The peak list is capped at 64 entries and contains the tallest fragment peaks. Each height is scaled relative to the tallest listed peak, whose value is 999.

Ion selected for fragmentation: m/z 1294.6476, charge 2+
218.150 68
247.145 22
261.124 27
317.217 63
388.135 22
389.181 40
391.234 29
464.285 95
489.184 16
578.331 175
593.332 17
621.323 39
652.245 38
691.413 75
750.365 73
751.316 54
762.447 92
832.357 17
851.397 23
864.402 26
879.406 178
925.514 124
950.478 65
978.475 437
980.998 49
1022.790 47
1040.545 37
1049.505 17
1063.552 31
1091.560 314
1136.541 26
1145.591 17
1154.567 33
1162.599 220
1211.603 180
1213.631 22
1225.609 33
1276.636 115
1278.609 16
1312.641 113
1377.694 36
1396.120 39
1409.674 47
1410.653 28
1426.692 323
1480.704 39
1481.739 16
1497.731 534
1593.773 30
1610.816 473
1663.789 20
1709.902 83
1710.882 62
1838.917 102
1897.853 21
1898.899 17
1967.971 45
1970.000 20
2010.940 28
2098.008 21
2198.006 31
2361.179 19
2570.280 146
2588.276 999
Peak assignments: 218.150 is y2 +AK, 317.217 is y3 +V, 464.285 is y4 +F, 578.331 is y5 +N, 691.413 is y6 +L, 762.447 is y7 +A, 925.514 is y8 +Y, 1040.545 is y9 +D, 1211.603 is y11 +GN, 1312.641 is y12 +T, 1426.692 is y13 +N, 1497.731 is y14 +A, 1610.816 is y15 +L, 1709.902 is y16 +V, 1838.917 is y17 +E, 1967.971 is y18 +E, 391.234 is b3 +KVY, 621.323 is b5 +TE, 750.365 is b6 +E, 879.406 is b7 +E, 978.475 is b8 +V, 1091.560 is b9 +L, 1162.599 is b10 +A, 1276.636 is b11 +N, 1377.694 is b12 +T, 1663.789 is b15 +GND, 2010.940 is b18 +YAL, 1136.541 is b20^2+ +NF, 1409.674 is y13-NH3, 1480.704 is y14-NH3, 1593.773 is y15-NH3, 593.332 is a5, 950.478 is a8, 2588.276 is prec, 247.145 is int FV, 388.135 is int EEE, 489.184 is int TEEE
Peptide matches:
1. KVYTEEEVLANTGNDYALNFVAK: 0.99
Mods: none | Formula: C116H178N28O39 | Error: +0.0 ppm | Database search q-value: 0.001 | Protein: Type I phosphodiesterase/nucleotide pyrophosphatase (Fjoh_0023, A5FP14) | Protein positions: 427-449 | Precursor neutral mass: 2587.281 Da

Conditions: The analysed material came from Flavobacterium johnsoniae. Recorded for this sample: strain: CJ1827 (streptomycin-resistant derivative of ATCC 17061); material: cell lysate; medium: Casitone Yeast Extract (CYE); extract: anti-GFP co-immunoprecipitation after DSSO cross-linking. Protease: trypsin. Measurements were performed with Q Exactive Plus as the instrument. Note that fragments of known charge are reported as if singly charged.